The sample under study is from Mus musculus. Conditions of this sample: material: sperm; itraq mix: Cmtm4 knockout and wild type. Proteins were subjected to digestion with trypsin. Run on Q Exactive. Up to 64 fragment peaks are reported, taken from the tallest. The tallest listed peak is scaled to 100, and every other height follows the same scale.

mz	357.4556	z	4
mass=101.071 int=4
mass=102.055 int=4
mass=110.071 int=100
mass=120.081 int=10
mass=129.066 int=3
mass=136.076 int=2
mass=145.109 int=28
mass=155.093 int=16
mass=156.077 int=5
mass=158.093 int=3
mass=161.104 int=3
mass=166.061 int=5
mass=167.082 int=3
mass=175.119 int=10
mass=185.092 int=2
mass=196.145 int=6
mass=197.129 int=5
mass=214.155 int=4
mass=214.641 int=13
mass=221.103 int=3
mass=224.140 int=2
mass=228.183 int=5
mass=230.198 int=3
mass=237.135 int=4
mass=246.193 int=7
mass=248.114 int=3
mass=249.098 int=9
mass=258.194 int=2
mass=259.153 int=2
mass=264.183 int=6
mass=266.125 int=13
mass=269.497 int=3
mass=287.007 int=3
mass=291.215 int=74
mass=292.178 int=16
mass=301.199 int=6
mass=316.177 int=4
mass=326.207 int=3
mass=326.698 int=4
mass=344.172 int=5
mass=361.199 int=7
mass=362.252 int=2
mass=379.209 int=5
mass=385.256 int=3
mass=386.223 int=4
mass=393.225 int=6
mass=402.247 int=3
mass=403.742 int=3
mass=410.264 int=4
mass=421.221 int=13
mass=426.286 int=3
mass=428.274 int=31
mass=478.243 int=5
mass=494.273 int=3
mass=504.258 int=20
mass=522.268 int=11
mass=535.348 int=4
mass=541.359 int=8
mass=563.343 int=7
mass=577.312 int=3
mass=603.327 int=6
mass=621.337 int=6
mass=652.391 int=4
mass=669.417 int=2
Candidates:
  [iTRAQ4plex]-FETVHQIHK[iTRAQ4plex]	0.99
Mods: an iTRAQ 4-plex tag on the N-terminus and an iTRAQ 4-plex tag on K9
Calculated mass: 1425.7972 Da
Precursor mass error: -2.7 ppm
Share of listed intensity explained: 71%
Backbone bonds with an ion: 8 of 8
Fragment ions:
- Imm-Q, 101.07
- Imm-E, 102.06
- Imm-H, 110.07
- Imm-F, 120.08
- cleaved tag, 145.11
- y2 2+, 214.64
- internal-VH, 237.14
- a1, 264.18
- internal-HQ, 266.13
- y5 3+, 269.50
- y1, 291.22
- b1, 292.18
- y4-NH3 2+, 326.70
- internal-HQI, 379.21
- a2, 393.23
- y5 2+, 403.74
- y2-H2O, 410.26
- b2, 421.22
- y2, 428.27
- a3, 494.27
- b3-H2O, 504.26
- b3, 522.27
- y3, 541.36
- b4-H2O, 603.33
- b4, 621.34
- y4-NH3, 652.39
- y4, 669.42